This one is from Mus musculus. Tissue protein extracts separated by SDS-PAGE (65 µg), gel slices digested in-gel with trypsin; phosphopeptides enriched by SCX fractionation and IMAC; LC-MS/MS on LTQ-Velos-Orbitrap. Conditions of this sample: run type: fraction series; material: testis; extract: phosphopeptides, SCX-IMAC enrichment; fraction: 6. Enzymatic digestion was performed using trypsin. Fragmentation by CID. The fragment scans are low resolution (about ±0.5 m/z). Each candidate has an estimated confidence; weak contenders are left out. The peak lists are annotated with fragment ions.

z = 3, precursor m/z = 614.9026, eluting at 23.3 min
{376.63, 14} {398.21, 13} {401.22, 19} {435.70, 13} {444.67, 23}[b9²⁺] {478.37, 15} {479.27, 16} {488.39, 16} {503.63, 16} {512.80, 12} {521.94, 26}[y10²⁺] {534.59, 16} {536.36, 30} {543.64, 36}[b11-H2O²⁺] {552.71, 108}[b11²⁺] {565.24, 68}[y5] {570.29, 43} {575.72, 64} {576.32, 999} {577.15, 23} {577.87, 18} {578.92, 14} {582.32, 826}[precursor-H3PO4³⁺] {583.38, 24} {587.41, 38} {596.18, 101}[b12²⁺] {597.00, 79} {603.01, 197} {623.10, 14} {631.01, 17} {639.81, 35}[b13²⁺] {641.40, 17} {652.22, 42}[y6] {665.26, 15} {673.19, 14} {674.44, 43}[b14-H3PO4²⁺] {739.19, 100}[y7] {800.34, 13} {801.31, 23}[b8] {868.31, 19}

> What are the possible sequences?
AHS[+79.9663]PAEGASSESSS[+79.9663]PGPK
Assignment confidence: very likely

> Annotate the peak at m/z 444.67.
m/z 444.67: b9²⁺, the first 9 residues (AHSPAEGAS), charge 2+.

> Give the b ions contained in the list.
b8, b9, b11, b12 and b13.

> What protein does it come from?
Folliculin (Flcn, Q8QZS3), residues 60 to 77.

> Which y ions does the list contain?
y5, y6, y7 and y10.